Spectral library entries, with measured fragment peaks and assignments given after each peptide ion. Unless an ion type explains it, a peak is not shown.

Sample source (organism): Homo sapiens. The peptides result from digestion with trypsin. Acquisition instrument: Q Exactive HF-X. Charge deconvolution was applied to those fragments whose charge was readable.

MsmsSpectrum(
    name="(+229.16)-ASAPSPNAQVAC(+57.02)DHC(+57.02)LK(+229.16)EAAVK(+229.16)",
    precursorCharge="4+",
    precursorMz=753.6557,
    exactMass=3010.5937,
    mz=[101.07,110.07,184.11,200.10,212.10,230.17,283.14,301.21,376.28,388.24,411.20,431.28,459.28,467.22,475.34,546.38,556.33,615.37,617.42,625.35,643.36,722.40,740.41,746.46,836.45,854.46,897.50,925.49,1036.53,1053.55,1103.72,1152.62,1216.80,1376.83,1513.89,1628.92,1770.93,1788.95,1841.97,1859.99,1959.05,2070.09,2087.12,2158.15,2369.25,3011.60],
    intensity=[6,6,3,4,29,20,18,5,18,9,11,4,43,2,9,9,4,11,12,22,100,5,5,9,8,30,4,45,3,13,13,6,15,24,63,19,3,43,2,96,45,14,11,15,10,17],
    ann=["imm. Q","imm. H","internal PN-CO","internal AQ","internal PN","intact tag","internal PNA","b1","y1","b2","internal PNAQ","a3","b3","internal PSPNA","y2","y3","b4","a5","y4","b5-H2O","b5","b6-H2O","b6","y5","b7-H2O","b7","a8","b8","b9-NH3","b9","y6","b10","y7","y8","y9","y10","y11-H2O","y11","y12-H2O","y12","y13","y14-NH3","y14","y15","y17","p"]
)
Confidence in the match: firm

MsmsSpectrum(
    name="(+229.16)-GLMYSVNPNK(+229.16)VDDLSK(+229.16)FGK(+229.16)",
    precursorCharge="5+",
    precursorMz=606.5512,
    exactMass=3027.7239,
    mz=[120.08,136.08,230.17,287.19,372.28,376.28,400.28,433.30,469.31,503.32,531.32,569.36,580.37,666.39,694.38,753.42,763.40,781.41,1024.66,1137.74,1252.77,1367.79],
    intensity=[18,97,100,9,11,43,44,11,10,10,83,12,14,11,50,11,52,62,21,29,33,34],
    ann=["imm. F","imm. Y","intact tag","b1","a2","y1","b2","y2","y4^2","a3","b3","internal PNK(+229.16)","y3","a4","b4","a5","b5-H2O","b5","y5","y6","y7","y8"]
)
Confidence in the match: firm

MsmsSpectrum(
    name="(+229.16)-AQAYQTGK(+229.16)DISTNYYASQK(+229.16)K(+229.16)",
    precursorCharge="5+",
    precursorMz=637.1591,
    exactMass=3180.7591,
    mz=[101.07,136.08,216.10,230.17,301.21,376.28,429.27,472.31,500.30,530.31,631.36,635.37,663.37,733.53,791.42,861.59,948.62,1019.66,1182.73,1187.66,1306.75,1345.79,1404.76,1421.78,1459.83,1534.86,1543.85,1560.88,1603.88,1621.90,1630.89,1647.91,1704.93,1722.94,1818.97,1836.99,1972.06,2000.05,2290.30,2374.31,2391.35,2502.38,2519.41],
    intensity=[8,95,4,33,6,18,21,6,59,5,10,7,27,8,7,8,42,100,73,4,6,27,7,50,15,13,5,6,4,9,4,8,6,5,6,28,5,7,10,5,17,5,5],
    ann=["imm. Q","imm. Y","internal TN","intact tag","b1","y1","b2","a3","b3","internal GK(+229.16)D","internal TGK(+229.16)D","a4","b4","y2","b5","y3","y4","y5","y6","y15-NH3^2","b8","y7","b9-NH3","b9","y8","b10","y9-NH3","y9","b11-H2O","b11","y10-NH3","y10","b12-H2O","b12","b13-H2O","b13","a14","b14","y14","y15-NH3","y15","y16-NH3","y16"]
)
Confidence in the match: firm